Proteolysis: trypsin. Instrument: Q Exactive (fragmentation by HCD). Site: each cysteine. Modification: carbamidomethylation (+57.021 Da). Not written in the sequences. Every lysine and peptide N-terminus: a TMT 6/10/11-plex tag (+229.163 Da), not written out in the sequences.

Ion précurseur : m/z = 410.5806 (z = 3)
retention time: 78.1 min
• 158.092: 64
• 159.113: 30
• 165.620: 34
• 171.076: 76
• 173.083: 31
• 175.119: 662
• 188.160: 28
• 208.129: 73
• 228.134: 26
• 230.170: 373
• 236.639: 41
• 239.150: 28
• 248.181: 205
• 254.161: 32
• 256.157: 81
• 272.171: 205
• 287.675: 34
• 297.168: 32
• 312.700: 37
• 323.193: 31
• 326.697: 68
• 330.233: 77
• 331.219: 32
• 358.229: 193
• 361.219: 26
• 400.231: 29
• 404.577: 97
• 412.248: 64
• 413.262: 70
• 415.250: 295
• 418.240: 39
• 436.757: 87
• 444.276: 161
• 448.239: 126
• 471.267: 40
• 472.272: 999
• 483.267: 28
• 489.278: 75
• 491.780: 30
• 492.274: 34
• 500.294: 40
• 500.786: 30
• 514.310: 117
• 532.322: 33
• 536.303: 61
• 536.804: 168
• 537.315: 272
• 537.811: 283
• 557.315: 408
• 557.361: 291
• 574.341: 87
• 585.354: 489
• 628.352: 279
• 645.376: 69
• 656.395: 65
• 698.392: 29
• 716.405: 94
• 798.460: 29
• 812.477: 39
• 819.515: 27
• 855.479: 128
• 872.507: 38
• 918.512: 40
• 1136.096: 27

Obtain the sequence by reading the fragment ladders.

The uncharged mass of the precursor at m/z 410.5806 (3+) is 1228.720 Da.

y series from the C-terminal end, starting value H2O + H+ (19.018):
y1 175.119: +156.101 = R
y2 331.219: +156.100 = R
y 574.341: +243.122 = a mass that would fit R + S
y 645.376: +71.035 = A
y 872.507: +227.131 = a mass that would fit A + R, or L/I + N, or Q + V
Beyond the last y ion, up to the whole peptide (MH+): 357.22 = Q with the terminal +229.16

The b series is read from the N-terminus and starts from a proton (1.007):
b1 358.229: +357.222 = Q with the terminal +229.16
b2 415.250: +57.021 = G
b3 472.272: +57.022 = G
b4 585.354: +113.082 = L/I
b5 656.395: +71.041 = A

Sequence with mass gaps: QGGLA<gap 243.122>RR. L is written for L/I.

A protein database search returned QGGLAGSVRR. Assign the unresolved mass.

- GSV: calculated 243.122, observed 243.122
Calculated mass 1228.720 Da; observed 1228.720 Da.

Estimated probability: 99%
Ions assigned:
* 175.119 = y1 +R
* 331.219 = y2 +R
* 574.341 = y5 +GSV
* 287.675 = y5++
* 645.376 = y6 +A
* 323.193 = y6++
* 872.507 = y9 +GGL
* 436.757 = y9++
* 358.229 = b1 +Q
* 415.250 = b2 +G
* 472.272 = b3 +G
* 585.354 = b4 +L
* 656.395 = b5 +A
* 158.092 = y1-NH3
* 413.262 = y3-NH3
* 500.294 = y4-NH3
* 557.315 = y5-NH3
* 628.352 = y6-NH3
* 798.460 = y8-NH3
* 855.479 = y9-NH3
* 330.233 = a1
* 444.276 = a3
* 557.361 = a4
* 404.577 = parent-H2O+++
* 228.134 = internal-GGL
* 400.231 = internal-GSVR
* 230.170 = whole tag